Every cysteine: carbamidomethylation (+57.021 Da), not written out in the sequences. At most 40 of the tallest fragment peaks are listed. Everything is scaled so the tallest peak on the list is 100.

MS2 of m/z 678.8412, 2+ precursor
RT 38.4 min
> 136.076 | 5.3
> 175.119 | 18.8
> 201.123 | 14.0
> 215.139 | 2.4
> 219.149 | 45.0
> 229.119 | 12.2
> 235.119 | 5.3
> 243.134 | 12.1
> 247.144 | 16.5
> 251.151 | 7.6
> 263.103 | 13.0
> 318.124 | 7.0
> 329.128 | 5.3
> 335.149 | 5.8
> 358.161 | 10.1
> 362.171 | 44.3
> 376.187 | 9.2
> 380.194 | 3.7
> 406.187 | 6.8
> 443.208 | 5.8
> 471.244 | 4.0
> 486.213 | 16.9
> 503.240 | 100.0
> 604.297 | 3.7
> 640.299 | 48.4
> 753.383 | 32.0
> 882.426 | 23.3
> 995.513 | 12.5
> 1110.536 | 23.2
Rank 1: VFDLELHPACR (confident)
Modified residues: only the fixed ones
Formula: C60H93N17O17S
Calculated monoisotopic mass: 1355.6656 Da
Error: +1.7 ppm
Matched intensity: 98%
Backbone bonds with an ion: 9 of 10
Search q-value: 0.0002
Species: Equus caballus
Measured neutral mass: 1355.668 Da
Order taken from the database: V1-F2
Explained peaks: 175.119 is y1, 201.123 is int. DL-CO, 215.139 is int. LE-CO, 219.149 is a2, 229.119 is int. DL, 235.119 is int. HP, 243.134 is int. LE, 247.144 is b2, 251.151 is int. LH, 263.103 is int. FD, 318.124 is y2-NH3, 329.128 is int. PAC, 335.149 is y2, 358.161 is int. DLE, 362.171 is b3, 376.187 is int. FDL, 380.194 is int. ELH, 406.187 is y3, 471.244 is int. DLEL, 486.213 is y4-NH3, 503.240 is y4, 604.297 is b5, 640.299 is y5, 753.383 is y6, 882.426 is y7, 995.513 is y8, 1110.536 is y9

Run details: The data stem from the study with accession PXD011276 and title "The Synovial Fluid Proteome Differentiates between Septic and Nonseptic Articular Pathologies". The sample analysed here came from Equus caballus. The sample: material: synovial fluid; health: osteochondrosis; extract: ProteoMiner low-abundance protein enrichment, on-bead tryptic digest. Digestion of the proteins employed trypsin. Which instrument? Q Exactive.